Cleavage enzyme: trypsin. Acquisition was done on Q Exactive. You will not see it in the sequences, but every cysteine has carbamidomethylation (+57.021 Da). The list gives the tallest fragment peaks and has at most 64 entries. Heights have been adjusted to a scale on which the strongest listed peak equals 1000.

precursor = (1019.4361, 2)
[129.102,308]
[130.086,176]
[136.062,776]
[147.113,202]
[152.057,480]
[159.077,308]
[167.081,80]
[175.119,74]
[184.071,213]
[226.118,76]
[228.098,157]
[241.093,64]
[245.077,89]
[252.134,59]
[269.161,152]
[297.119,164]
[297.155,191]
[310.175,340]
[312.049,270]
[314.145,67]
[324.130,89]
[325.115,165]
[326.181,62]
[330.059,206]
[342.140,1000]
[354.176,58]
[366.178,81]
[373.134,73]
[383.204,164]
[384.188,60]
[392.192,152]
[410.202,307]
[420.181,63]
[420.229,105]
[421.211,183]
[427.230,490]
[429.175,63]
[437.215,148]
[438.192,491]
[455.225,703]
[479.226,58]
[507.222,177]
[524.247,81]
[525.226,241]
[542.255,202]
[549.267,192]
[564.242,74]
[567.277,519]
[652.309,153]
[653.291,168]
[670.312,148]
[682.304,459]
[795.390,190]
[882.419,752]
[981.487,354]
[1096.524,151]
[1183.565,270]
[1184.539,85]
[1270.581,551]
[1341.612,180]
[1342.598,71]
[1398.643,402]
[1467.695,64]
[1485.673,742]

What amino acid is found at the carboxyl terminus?
Residue: lysine (K).

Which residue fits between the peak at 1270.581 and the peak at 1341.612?
With a residue mass of 71.037, alanine (A) matches the gap of 71.031.

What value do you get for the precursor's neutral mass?
The calculation (m/z − 1.00728) × 2 returns 2036.858 Da.

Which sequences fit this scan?
* TGS[+79.9663]NISGASSDVSLDEQYK | confident

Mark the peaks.
342.14	b4-H3PO4
882.42	y7
1485.67	y14
455.23	b5-H3PO4
1270.58	y11
567.28	y4
682.30	y5
1398.64	y13
981.49	y8
310.18	y2
159.08	b2
129.10	y1-H2O
542.26	b6-H3PO4
147.11	y1
549.27	y4-H2O
795.39	y6
421.21	y3-NH3
1341.61	y12
130.09	y1-NH3
228.10	b3-H3PO4
1096.52	y9
670.31	b8-H3PO4
245.08	int(DE)
373.13	int(DEQ)

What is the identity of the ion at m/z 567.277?
That peak, m/z 567.277, is y4: the last 4 residues (EQYK), charge 1+.

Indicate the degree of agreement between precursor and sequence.
The deviation from the calculated m/z of 1019.4361 is 0.0 ppm.